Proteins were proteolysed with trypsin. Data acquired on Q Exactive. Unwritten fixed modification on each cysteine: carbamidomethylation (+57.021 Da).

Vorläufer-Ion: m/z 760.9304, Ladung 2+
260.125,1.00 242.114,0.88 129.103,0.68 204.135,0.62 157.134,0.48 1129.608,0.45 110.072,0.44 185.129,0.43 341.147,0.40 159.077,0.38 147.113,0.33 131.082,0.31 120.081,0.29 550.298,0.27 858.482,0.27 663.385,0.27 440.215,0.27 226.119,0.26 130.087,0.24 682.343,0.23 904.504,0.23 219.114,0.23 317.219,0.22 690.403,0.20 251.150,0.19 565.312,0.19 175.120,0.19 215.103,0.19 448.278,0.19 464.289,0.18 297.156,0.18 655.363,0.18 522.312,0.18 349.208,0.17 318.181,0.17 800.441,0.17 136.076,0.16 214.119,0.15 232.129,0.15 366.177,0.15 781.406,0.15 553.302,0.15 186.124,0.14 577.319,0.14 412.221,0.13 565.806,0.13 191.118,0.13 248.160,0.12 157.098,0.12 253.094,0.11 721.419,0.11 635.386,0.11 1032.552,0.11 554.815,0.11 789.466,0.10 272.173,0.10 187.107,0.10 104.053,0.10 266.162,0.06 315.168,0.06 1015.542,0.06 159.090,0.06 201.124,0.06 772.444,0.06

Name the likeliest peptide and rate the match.
ALLDHLHKEFLGK (confidence 0.99)

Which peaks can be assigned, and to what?
y1+ 147.113 | y2+ 204.135 | y3+ 317.219 | y4+ 464.289 | y6+ 721.419 | y7+ 858.482 | y9++ 554.815 | b2+ 185.129 | b5+ 550.298 | b6+ 663.385 | b7+ 800.441 | y1-H2O+ 129.103 | y1-NH3+ 130.087 | y2-H2O+ 186.124 | y2-NH3+ 187.107 | a2+ 157.134 | a6+ 635.386 | a7+ 772.444 | int. FLG 318.181 | int. LDH 366.177 | Imm-H 110.072 | Imm-F 120.081

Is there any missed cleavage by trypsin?
The chain stayed uncut after K8, which makes 1.

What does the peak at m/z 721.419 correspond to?
At m/z 721.419: y6+, corresponding to the last 6 residues (KEFLGK), charge 1+.

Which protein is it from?
Heat shock protein hsp88 (hsp88, O74225), residues 238 to 250.